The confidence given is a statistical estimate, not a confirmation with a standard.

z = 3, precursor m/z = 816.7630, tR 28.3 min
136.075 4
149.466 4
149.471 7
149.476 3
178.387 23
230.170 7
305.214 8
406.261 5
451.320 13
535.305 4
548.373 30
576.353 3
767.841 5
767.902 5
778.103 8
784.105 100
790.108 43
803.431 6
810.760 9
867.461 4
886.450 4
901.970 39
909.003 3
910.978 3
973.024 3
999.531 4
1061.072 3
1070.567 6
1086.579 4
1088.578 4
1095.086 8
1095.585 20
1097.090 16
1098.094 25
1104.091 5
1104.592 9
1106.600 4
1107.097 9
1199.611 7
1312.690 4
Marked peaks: 451.320 y1 +K(tmtpro); 548.373 y2 +P; 406.261 b1 +(tmtpro)-T; 535.305 b2 +E; 886.450 b5 +STY; 999.531 b6 +L; 1070.567 b7 +A; 1199.611 b8 +E; 1312.690 b9 +I; 803.431 b11^2 +HR; 867.461 b12^2 +Q; 576.353 y7-H3PO4^2; 973.024 y14-H3PO4^2; 901.970 b13-H3PO4^2; 784.105 precursor-H3PO4^3; 810.760 precursor-H2O^3; 136.075 imm(Y); 305.214 cleaved tag
Putative peptide: (tmtpro)-TESTYLAEIHRQS(ph)PK(tmtpro)
Assignment confidence: high, 99%
Calculated monoisotopic mass: 2447.2707 Da; Matched intensity: 54%; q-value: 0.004; Protein: Protein Aster-B (Gramd1b, Q80TI0); Protein positions: 538-552; Residues the ladder does not order: S3-Y5, H10-R11

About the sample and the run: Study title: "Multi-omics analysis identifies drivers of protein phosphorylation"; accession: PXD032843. The sample was taken from Mus musculus. Sample conditions: strain: Collaborative Cross strains (mixed in multiplex); material: kidney; treatment: fasted 6 hours; extract: Fe-NTA phosphopeptide enrichment; multiplexed samples: male and female mice of 58 Collaborative Cross strains plus pooled reference. Enzyme used for proteolysis: Lys-C. Fragmentation | HCD.